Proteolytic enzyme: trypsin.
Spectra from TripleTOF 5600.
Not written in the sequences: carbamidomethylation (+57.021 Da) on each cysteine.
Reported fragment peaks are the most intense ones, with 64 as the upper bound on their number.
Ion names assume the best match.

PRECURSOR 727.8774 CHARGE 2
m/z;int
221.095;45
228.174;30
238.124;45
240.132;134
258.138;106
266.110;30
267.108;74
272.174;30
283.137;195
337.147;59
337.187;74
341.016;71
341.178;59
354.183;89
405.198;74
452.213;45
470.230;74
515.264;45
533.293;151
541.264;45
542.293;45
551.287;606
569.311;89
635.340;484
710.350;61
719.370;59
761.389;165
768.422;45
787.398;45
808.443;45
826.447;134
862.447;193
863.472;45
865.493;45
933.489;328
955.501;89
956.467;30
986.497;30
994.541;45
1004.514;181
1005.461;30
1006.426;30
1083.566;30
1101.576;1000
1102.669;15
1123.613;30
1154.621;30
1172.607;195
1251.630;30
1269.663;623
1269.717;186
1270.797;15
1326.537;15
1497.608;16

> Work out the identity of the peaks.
{"405.198": "y3", "533.293": "y4", "761.389": "y6", "862.447": "y7", "933.489": "y8", "1004.514": "y9", "1101.576": "y10", "551.287": "y10^2", "1172.607": "y11", "1269.663": "y12", "635.340": "y12^2", "283.137": "b3", "354.183": "b4", "986.497": "y9-H2O", "1083.566": "y10-H2O", "542.293": "y10-H2O^2", "1154.621": "y11-H2O", "266.110": "b3-NH3", "337.147": "b4-NH3", "719.370": "precursor-NH3^2", "240.132": "internal-APA", "337.187": "internal-APAP", "341.178": "internal-PAAT"}

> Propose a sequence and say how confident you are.
NAPAPAATEVKEEK [high, 99%]

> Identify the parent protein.
S100 calcium binding protein U (GSONMT00064277001, A0A060VP17), residues 102 to 115.

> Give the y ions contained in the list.
y3, y4, y6, y7, y8, y9, y10, y11 and y12.

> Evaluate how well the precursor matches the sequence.
The error is -0.7 ppm, given a calculated m/z of 727.8779.